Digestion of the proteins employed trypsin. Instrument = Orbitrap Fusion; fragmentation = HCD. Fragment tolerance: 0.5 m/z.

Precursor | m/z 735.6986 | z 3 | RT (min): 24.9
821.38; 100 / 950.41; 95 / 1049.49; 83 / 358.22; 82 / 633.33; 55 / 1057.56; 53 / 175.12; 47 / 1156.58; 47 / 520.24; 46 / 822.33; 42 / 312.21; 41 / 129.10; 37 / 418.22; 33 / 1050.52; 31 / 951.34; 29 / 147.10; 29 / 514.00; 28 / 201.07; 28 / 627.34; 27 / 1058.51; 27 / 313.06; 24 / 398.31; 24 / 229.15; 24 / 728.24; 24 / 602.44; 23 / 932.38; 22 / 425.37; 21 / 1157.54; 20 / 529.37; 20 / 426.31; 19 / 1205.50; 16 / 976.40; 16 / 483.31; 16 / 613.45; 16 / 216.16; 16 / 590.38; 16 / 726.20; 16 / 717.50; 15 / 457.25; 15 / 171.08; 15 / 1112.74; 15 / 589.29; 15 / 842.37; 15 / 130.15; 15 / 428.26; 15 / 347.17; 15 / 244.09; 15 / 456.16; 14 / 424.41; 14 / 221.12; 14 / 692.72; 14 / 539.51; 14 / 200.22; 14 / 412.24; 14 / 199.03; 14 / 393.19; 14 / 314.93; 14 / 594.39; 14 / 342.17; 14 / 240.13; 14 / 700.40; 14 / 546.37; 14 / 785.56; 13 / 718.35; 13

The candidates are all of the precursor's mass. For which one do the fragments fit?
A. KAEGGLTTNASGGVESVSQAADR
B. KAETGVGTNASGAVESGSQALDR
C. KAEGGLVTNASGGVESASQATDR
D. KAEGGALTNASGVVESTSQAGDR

Option D. Matched b and y fragment ions: 3 for A, 4 for B, 5 for C and 19 for D.

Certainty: firm, 99%
Marked peaks:
y1 175.12
b2 200.22
y3 347.17
a4 358.22
y4 418.22
b10 2+ 457.25
b12-H2O 2+ 520.24
b12 2+ 529.37
y5 546.37
y12-H2O 2+ 594.39
b7 627.34
y6 633.33
b15 2+ 692.72
a8 700.40
y8 821.38
y8 isotope 822.33
b9 842.37
y9-H2O 932.38
y9 950.41
y9 isotope 951.34
y10 1049.49
y10 isotope 1050.52
b12 1057.56
b12 isotope 1058.51
b13 1156.58
b13 isotope 1157.54
y12 1205.50